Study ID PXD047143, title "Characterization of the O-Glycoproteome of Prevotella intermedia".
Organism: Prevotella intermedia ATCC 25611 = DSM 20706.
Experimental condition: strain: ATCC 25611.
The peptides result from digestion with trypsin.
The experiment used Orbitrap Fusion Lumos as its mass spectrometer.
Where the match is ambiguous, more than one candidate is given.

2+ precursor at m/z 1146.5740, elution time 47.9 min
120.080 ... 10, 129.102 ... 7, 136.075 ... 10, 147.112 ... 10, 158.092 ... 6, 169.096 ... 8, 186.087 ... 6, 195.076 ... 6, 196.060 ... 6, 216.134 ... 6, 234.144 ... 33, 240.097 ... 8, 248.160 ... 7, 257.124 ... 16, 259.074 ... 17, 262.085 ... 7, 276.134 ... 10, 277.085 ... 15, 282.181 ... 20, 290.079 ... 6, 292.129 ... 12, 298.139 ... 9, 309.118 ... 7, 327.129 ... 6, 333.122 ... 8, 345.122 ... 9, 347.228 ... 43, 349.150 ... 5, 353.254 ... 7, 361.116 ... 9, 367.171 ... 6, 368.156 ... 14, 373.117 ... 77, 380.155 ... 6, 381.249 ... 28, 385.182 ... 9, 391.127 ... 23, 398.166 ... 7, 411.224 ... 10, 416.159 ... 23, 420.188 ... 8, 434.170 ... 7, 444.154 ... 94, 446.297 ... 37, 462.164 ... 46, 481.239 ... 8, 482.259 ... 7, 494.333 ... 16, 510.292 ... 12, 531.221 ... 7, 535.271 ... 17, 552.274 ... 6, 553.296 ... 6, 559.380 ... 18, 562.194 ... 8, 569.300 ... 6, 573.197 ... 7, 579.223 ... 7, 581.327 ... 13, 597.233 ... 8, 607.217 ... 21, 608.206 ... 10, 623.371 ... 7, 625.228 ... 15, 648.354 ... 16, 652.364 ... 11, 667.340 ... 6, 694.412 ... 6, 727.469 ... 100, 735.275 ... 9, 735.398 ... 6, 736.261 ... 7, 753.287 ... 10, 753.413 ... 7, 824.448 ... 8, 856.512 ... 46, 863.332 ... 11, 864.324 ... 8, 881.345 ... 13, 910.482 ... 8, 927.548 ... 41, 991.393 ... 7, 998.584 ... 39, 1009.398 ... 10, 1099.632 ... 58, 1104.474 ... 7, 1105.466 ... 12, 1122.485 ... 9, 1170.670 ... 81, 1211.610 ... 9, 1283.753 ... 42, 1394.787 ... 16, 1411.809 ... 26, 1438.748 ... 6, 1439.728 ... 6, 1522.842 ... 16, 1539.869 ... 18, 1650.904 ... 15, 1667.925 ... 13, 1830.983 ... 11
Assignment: no peptide assigned
Precursor neutral mass: 2291.133 Da